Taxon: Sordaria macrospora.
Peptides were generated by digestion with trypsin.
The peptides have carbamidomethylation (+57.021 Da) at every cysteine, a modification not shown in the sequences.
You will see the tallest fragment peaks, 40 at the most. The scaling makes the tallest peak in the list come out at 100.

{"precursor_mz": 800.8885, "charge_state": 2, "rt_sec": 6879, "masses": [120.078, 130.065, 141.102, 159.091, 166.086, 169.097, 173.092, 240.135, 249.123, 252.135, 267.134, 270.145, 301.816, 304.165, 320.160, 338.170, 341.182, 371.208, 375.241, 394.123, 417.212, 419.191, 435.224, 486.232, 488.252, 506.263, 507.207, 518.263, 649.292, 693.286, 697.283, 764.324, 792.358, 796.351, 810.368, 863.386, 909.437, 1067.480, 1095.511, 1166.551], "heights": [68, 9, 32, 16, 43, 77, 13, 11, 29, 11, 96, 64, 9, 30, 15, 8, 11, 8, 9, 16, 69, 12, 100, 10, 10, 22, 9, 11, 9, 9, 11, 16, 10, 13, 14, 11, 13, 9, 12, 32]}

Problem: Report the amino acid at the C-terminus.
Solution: F = phenylalanine.

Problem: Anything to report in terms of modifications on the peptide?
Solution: None.

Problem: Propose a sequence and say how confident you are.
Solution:
* VGFVDYDIWAPATF - very strong

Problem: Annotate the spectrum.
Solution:
mz,ion
166.086,y1
267.134,y2
338.170,y3
435.224,y4
506.263,y5
304.165,b3
518.263,b5
796.351,b7
909.437,b8
1095.511,b9
1166.551,b10
249.123,y2-H2O
320.160,y3-H2O
417.212,y4-H2O
488.252,y5-H2O
141.102,internal AP-CO
169.097,internal AP
173.092,internal AT
240.135,internal APA
252.135,internal PAT-H2O
270.145,internal PAT
341.182,internal APAT
371.208,internal IWA
394.123,internal DYD
419.191,internal GFVD
486.232,internal DIWA
507.207,internal DYDI
159.091,immonium W

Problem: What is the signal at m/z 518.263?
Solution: The peak at m/z 518.263 belongs to b5, i.e. the first 5 residues (VGFVD), charge 1+.

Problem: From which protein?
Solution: Amidase domain-containing protein (SMACR_07005, A0A8S8ZT19), residues 352 to 365.